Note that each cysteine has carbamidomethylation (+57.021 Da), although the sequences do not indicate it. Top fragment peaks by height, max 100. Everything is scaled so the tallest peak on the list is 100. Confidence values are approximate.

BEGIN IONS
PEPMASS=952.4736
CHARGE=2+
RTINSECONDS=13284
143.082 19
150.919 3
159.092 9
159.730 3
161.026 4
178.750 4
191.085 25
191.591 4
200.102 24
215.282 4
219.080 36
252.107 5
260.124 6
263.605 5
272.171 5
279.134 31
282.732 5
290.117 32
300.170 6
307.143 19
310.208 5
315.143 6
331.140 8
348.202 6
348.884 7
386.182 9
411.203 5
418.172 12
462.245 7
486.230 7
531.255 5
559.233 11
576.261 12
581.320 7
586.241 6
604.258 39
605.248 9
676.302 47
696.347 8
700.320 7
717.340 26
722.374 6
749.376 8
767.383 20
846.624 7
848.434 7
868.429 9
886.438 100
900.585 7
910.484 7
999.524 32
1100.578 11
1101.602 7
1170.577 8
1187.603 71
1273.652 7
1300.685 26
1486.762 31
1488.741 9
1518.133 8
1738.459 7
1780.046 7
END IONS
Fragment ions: 676.302 y6 | 886.438 y8 +PI | 999.524 y9 +L | 1100.578 y10 +T | 1187.603 y11 +S | 1300.685 y12 +L | 1486.762 y13 +W | 219.080 b2 +SM | 290.117 b3 +A | 418.172 b4 +Q | 604.258 b5 +W | 717.340 b6 +L | 260.124 y3-H2O | 868.429 y8-H2O | 1170.577 y11-NH3 | 586.241 b5-H2O | 700.320 b6-NH3 | 191.085 a2 | 576.261 a5 | 200.102 int. AQ | 252.107 int. HN | 300.170 int. WL | 315.143 int. QW | 331.140 int. MAQ | 348.202 int. PIH | 386.182 int. AQW | 462.245 int. PIHN | 696.347 int. PIHNFS | 159.092 Imm-W
Call: SMAQWLSTLPIHNFSAT
Assignment confidence: almost certain, 99%
Other possibilities: none close
Molecular formula: C86H130N22O25S
Theoretical neutral mass: 1902.9298 Da
Mass error: +1.5 ppm
Explained intensity: 70%
Organism: Homo sapiens
Stretches of unproven order: S1-M2, P10-I11, H12-T17

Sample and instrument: Sample origin: Homo sapiens. Fragmentation was done with HCD.